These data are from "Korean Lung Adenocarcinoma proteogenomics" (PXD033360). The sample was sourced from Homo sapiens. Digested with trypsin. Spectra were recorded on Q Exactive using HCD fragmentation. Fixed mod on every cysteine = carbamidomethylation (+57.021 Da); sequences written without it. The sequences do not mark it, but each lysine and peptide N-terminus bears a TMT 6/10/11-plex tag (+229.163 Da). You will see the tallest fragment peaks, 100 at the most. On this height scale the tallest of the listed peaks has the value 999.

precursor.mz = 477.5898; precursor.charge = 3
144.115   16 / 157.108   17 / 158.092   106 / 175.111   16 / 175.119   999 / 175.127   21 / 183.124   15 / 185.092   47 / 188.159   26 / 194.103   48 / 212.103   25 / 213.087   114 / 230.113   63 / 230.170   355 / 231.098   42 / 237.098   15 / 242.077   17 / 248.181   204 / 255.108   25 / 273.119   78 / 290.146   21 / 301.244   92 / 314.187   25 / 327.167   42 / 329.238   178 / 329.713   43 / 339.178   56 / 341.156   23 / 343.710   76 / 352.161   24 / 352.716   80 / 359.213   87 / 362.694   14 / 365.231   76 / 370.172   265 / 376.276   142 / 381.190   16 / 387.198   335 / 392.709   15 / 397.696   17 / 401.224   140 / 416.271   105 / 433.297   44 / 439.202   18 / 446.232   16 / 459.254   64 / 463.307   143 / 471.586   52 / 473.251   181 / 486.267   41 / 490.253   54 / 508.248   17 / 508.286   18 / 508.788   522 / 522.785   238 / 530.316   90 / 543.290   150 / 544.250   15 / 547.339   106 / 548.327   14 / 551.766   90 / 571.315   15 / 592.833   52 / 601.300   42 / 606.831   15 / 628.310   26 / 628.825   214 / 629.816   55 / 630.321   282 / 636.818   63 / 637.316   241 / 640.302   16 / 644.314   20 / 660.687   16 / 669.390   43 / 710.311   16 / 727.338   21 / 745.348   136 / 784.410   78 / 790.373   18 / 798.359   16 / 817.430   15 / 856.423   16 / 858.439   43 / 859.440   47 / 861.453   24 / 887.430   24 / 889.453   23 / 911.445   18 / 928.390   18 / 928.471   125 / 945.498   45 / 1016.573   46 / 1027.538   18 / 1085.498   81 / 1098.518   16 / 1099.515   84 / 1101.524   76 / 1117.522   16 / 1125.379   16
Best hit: VSNRDSGVPDR
Match confidence: very high, 99%
Modified residues: only the fixed ones
Formula: C55[13C]4H100N19[15N]O21
Monoisotopic mass: 1429.7476 Da
Explained intensity: 60%
Bond coverage: 10 of 10
Protein match: Immunoglobulin kappa variable 2-30 (IGKV2-30, P06310)
Residues the ladder does not order: none
Fragment assignments: y1-H2O 157.108, y1-NH3 158.092, y1 175.119, internal PD-CO 185.092, y3++ 194.103, internal PD 213.087, intact tag 230.170, y2-NH3 273.119, y2 290.146, a1 301.244, b1 329.238, b4++ 343.710, y3-NH3 370.172, y3 387.198, b5-NH3++ 392.709, b5++ 401.224, b2 416.271, precursor-H2O+++ 471.586, b7++ 473.251, y4 486.267, y9++ 508.248, b8++ 522.785, b3 530.316, y5 543.290, y10++ 551.766, b9++ 571.315, b10++ 628.825, y6 630.321, b4-NH3 669.390, y7-H2O 727.338, y7 745.348, b5-NH3 784.410, b7-NH3 928.471, b7 945.498, b8-NH3 1027.538, y10-NH3 1085.498